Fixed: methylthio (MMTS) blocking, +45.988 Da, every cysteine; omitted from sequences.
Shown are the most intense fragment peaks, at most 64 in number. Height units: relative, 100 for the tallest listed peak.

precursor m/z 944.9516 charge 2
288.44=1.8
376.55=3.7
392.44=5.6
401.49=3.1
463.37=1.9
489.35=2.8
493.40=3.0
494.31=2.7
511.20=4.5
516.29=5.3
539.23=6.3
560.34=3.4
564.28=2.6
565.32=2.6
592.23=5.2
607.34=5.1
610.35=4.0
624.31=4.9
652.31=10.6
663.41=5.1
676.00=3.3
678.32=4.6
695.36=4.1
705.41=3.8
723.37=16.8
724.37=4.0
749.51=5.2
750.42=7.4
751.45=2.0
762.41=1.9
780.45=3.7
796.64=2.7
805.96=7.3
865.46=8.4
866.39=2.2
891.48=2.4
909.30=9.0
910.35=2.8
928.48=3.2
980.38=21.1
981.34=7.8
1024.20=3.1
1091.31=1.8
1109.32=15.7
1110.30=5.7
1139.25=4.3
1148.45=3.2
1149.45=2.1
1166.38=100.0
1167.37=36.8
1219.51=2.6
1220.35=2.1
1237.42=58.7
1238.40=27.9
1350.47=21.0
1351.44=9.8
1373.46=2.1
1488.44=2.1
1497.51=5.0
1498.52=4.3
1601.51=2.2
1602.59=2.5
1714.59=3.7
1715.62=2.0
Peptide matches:
* YDLFLAGEDDSFDILR, probability 0.99
Modifications: none
Molecular formula: C86H125N19O29
Calculated mass: 1887.8891 Da
Explained intensity: 86%
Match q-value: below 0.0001
Protein match: Hyaluronan/mRNA-binding protein domain-containing protein (BEMITA_LOCUS2887, A0A9P0EXT2)
Residues: 13-28
Protein's organism: Bemisia tabaci
Annotation:
1166.38 → y10
1237.42 → y11
1167.37 → y10+i
1238.40 → y11+i
980.38 → y8
1350.47 → y12
723.37 → b6
1109.32 → y9
652.31 → b5
1351.44 → y12+i
909.30 → b8
865.46 → y7
981.34 → y8+i
750.42 → y6
805.96 → y14^2
539.23 → b4
1110.30 → y9+i
516.29 → y4
749.51 → y13^2
663.41 → y5
624.31 → a5
511.20 → a4
695.36 → a6
724.37 → b6+i
705.41 → b6-18
780.45 → b7
1714.59 → b15
676.00 → y12^2
1148.45 → y10-18
401.49 → y3
910.35 → b8+i
1219.51 → y11-18
1602.59 → b14+i
891.48 → b8-18
866.39 → y7+i
1601.51 → b14
1220.35 → y11-18+i
1488.44 → b13
1373.46 → b12
751.45 → y6+i
1715.62 → b15+i
762.41 → b7-18

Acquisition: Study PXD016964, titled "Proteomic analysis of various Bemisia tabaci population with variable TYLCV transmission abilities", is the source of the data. The material is from Bemisia tabaci. Experimental condition: material: whole adult insects; medium: cotton seedlings. Proteolysis: trypsin. The mass spectrometer was LTQ Orbitrap Velos. Fragment tolerance: 0.5 m/z.